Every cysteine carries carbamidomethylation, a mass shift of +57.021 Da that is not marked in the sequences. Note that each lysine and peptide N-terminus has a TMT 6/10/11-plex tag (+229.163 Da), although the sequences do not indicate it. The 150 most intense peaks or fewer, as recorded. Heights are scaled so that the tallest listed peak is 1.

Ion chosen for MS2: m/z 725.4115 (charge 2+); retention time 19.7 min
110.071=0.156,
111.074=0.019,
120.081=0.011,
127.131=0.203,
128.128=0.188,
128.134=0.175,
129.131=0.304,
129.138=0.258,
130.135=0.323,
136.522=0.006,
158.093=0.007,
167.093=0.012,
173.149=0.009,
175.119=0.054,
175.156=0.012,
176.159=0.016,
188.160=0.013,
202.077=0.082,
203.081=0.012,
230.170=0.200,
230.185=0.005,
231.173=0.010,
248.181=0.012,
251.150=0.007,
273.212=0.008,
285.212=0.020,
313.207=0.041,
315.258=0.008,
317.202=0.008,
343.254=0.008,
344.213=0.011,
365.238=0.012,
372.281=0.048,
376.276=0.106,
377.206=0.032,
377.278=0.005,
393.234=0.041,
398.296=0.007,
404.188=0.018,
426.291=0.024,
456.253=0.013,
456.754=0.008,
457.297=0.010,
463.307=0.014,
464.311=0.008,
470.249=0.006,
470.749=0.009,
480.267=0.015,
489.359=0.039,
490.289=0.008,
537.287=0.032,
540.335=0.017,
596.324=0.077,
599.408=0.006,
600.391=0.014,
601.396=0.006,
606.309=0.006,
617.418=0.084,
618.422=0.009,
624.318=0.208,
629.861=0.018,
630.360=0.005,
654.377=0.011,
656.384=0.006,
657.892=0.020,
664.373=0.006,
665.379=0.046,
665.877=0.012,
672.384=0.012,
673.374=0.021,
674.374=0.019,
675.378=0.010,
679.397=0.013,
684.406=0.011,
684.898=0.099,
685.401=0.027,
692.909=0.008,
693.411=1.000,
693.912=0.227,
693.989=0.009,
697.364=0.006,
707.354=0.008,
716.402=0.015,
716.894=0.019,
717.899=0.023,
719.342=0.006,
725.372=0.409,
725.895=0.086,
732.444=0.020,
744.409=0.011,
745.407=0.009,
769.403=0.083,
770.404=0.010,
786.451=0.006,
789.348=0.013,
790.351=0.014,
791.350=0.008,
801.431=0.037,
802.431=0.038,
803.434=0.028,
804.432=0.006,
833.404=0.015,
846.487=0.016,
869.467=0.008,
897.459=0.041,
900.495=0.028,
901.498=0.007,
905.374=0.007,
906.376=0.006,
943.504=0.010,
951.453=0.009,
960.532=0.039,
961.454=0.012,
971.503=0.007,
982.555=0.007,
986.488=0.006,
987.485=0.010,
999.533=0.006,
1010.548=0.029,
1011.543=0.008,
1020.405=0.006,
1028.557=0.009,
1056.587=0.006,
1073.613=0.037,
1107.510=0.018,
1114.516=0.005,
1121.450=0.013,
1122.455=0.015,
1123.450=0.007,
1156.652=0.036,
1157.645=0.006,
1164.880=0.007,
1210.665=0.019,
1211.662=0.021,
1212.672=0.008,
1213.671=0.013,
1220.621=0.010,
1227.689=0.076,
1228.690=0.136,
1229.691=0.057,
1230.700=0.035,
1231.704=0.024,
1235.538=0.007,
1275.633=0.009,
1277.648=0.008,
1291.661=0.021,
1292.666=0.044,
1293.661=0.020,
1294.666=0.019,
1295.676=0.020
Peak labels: y1 = 376.276 | y2 = 489.359 | y3 = 617.418 | y4 = 732.444 | y5 = 846.487 | y6 = 960.532 | y7 = 1073.613 | b1 = 377.206 | b2 = 490.289 | b5 = 833.404 | b6 = 961.454 | y3-H2O = 599.408 | y3-NH3 = 600.391 | y6-NH3 = 943.504 | y7-NH3 = 1056.587 | b2-CH4SO = 426.291 | b3-CH4SO = 540.335 | b4-CH4SO = 654.377 | b5-CH4SO = 769.403 | b6-CH4SO = 897.459 | b7-CH4SO = 1010.548 | precursor-CH4SO 2+ = 693.411 | precursor-H2O 2+ = 716.402 | precursor-NH3 2+ = 716.894 | whole tag = 230.170 | reporter ion = 127.131 | reporter ion = 128.128 | reporter ion = 128.134 | reporter ion = 129.131 | reporter ion = 129.138 | reporter ion = 130.135 | whole tag M+1 = 231.173 | y1 M+1 = 377.278 | y3-NH3 M+1 = 601.396 | y3 M+1 = 618.422 | precursor-CH4SO 2+ M+1 = 693.912 | b5-CH4SO M+1 = 770.404
Suggested sequence: M[+15.9949]INNDQIK [90%]
Modifications: oxidation on M1
Elemental formula: C56[13C]8H110N14[15N]2O19S
Calculated mass: 1448.8063 Da
Intensity explained: 55%
Bond coverage: 7 of 7
Source protein: Peptide chain release factor 2 (prfB, A0A5R9PND7)
Location: 1-8
Neutral mass: 1448.808 Da
Order not fixed by the main ion series: none

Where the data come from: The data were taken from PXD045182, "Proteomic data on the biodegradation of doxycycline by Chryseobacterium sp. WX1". The sample material stems from Chryseobacterium sp. P567. Sample conditions: strain: WX1; material: cells; time: 24 h; medium: doxycycline degradation medium. Protease: trypsin. The spectra come from Orbitrap Exploris 480, and fragmentation was by HCD.